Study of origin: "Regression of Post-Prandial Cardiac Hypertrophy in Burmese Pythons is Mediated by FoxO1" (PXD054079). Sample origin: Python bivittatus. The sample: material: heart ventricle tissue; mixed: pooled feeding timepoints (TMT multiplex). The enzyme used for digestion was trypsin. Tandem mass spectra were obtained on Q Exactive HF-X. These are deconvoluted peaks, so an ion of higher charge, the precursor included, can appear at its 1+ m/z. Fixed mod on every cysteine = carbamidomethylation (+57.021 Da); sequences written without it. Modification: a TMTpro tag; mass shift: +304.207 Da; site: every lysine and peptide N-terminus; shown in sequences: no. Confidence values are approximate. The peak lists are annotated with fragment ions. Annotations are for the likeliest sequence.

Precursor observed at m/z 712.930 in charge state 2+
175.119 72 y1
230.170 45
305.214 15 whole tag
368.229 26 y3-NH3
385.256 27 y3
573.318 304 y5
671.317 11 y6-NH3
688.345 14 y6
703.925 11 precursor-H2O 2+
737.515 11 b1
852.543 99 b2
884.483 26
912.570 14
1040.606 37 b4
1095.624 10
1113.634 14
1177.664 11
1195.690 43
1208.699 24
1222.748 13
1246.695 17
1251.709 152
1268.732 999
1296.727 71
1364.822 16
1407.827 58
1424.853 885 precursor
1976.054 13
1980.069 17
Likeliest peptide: KDGMPLR
Assignment confidence: near certain
Next best: -
Modified residues: only the fixed ones
Molecular formula: C50[13C]14H111N13[15N]4O16S
Source protein: Titin (TTN, A0A9F5I8Y1)
Position in protein: 24723-24729
Taxon: Python bivittatus
Residues whose order the peaks leave open: G3-M4, P5-L6